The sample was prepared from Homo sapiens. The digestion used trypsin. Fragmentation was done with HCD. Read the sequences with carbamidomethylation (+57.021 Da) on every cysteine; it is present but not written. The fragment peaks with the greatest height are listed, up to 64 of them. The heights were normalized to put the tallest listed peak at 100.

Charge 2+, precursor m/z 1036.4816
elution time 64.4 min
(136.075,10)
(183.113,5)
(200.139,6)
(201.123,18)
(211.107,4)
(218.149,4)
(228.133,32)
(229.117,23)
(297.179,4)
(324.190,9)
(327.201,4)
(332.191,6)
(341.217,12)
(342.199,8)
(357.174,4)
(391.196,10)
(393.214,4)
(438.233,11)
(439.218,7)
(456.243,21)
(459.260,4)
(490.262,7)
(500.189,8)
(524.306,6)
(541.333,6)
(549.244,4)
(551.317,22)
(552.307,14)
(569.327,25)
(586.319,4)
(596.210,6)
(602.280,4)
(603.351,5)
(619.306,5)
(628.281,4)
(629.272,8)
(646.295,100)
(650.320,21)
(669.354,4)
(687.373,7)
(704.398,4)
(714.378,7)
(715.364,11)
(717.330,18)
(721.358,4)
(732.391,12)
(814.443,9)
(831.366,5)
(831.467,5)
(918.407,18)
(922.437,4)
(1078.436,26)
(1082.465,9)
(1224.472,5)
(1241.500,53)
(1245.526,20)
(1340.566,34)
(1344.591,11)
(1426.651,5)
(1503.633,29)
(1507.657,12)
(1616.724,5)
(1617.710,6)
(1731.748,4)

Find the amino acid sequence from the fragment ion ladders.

Precursor neutral mass is 2070.949 Da (m/z 1036.4816, charge state 2+).

The y series goes from the C-terminus, and its starting value is water plus a proton (19.018):
y2 218.149: +199.131 = a gap that may be A + K (this step gives no order)
y3 332.191: +114.042 = N
y5 549.244: +217.053 = a gap that may be C(+57.02) + G (this step gives no order)
y6 646.295: +97.051 = P
y7 717.330: +71.035 = A
y8 831.366: +114.036 = N
y9 918.407: +87.041 = S
y10 1078.436: +160.029 = C(+57.02)
y11 1241.500: +163.064 = Y
y12 1340.566: +99.066 = V
y13 1503.633: +163.067 = Y
y14 1616.724: +113.091 = L/I
From the end of the y ladder to the whole peptide (MH+): 455.23 = an unread stretch

b series | from N-terminus | start H+ (1.007):
b2 229.117: +228.110 = a gap that may be D + L/I, or E + V, or M + P (this step gives no order)
b3 342.199: +113.082 = L/I
b4 456.243: +114.044 = N
b5 569.327: +113.084 = L/I
b6 732.391: +163.064 = Y
b7 831.467: +99.076 = V

From these steps alone: (228.110 Da)LNLYVYCSNAP(217.053 Da)N(199.131 Da). Each L may be isoleucine.

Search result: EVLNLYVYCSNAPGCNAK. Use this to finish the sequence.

EV accounts for the 228.110 gap (calc. 228.111).
GC(+57.02) accounts for the 217.053 gap (calc. 217.052).
AK accounts for the 199.131 gap (calc. 199.132).
The peptide's calculated mass is 2070.950 Da.

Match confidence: firm, 99%
Fragment ions:
136.075: imm. Y
200.139: y2-H2O+
201.123: a2+
211.107: b2-H2O+
218.149: y2+
228.133: internal LN
229.117: b2+
324.190: b3-H2O+
327.201: internal VLN
332.191: y3+
341.217: internal LNL
342.199: b3+
391.196: internal NLY
438.233: b4-H2O+
439.218: b4-NH3+
456.243: b4+
490.262: internal NLYV
500.189: internal PGCNA
541.333: a5+
549.244: y5+
551.317: b5-H2O+
552.307: b5-NH3+
569.327: b5+
629.272: y6-NH3+
646.295: y6+
704.398: a6+
714.378: b6-H2O+
715.364: b6-NH3+
717.330: y7+
732.391: b6+
831.366: y8+
831.467: b7+
918.407: y9+
1078.436: y10+
1224.472: y11-NH3+
1241.500: y11+
1340.566: y12+
1426.651: b12+
1503.633: y13+
1616.724: y14+